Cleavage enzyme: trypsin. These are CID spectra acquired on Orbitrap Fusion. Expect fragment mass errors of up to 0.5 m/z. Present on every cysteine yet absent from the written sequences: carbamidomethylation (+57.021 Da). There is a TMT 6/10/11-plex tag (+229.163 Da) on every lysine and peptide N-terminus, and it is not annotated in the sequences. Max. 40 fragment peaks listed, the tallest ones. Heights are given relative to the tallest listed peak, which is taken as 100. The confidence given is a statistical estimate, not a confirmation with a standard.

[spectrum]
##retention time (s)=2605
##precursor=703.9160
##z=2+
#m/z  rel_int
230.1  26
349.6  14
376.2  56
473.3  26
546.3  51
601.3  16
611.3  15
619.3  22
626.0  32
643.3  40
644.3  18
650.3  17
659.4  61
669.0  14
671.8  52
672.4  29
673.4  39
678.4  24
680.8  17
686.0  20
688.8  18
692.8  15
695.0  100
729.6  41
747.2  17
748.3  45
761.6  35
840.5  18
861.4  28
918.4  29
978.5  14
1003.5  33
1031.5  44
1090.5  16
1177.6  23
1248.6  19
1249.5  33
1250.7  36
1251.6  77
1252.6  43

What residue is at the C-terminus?
Lysine, i.e. K.

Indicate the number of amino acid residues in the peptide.
Peptide length = 9 residues.

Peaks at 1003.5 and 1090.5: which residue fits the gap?
Taking the difference yields 87.0, in agreement with serine (S), residue mass 87.0.

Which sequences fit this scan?
SSSQELGLK (near certain)

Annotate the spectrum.
695.0 [parent-H2O++] | 659.4 [y4] | 376.2 [y1 or a2] | 546.3 [y3] | 748.3 [b5] | 1031.5 [b8] | 1003.5 [y7] | 918.4 [b7] | 861.4 [b6] | 473.3 [b3-H2O] | 619.3 [b4] | 601.3 [b4-H2O] | 1090.5 [y8]

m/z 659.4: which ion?
mz=659.4; ion=y4; description=the last 4 residues (LGLK), charge 1+

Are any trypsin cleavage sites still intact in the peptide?
No, none.